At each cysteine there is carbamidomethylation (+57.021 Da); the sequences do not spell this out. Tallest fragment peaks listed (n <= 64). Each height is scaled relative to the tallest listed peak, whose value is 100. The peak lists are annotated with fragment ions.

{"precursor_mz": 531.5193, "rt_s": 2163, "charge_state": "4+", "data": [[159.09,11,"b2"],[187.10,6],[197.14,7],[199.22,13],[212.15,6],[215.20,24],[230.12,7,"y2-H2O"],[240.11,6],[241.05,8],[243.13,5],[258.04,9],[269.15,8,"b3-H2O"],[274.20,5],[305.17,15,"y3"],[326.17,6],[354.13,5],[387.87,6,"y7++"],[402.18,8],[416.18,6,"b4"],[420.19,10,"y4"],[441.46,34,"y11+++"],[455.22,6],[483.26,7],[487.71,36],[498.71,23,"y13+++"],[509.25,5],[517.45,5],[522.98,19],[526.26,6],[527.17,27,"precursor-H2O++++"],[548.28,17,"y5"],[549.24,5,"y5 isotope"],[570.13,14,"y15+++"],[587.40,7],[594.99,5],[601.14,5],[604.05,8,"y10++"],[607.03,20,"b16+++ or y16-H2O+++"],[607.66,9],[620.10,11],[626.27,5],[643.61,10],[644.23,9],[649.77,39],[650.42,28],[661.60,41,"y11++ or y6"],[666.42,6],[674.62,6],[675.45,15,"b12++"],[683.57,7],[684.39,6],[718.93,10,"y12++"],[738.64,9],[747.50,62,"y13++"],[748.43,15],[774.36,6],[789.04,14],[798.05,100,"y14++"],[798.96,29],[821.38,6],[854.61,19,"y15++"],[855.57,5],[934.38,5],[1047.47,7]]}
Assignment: GTQEITGDDRFELIKDGTK
ID confidence: near certain
Alternatives: n/a
Modified residues: none
Monoisotopic mass: 2122.0542 Da
Matched intensity: 51%
Backbone bonds with an ion: 11 of 18
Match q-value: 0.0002
Protein match: Titin (TTN, Q8WZ42)
Position in protein: 12802-12820
Neutral mass: 2122.048 Da
Residues whose order the peaks leave open: G1-T2, Q3-E4, R10-E12, G17-K19

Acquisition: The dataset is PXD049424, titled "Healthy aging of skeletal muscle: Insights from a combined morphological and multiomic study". Derived from Homo sapiens. Sample details: material: skeletal muscle biopsy; clinical group: healthy (no neuromuscular disorder); extract: whole tissue protein lysate, tryptic digest. The peptides come from proteins digested with trypsin. Spectra were recorded on Orbitrap Fusion Lumos using HCD fragmentation. Fragment tolerance: 0.5 m/z.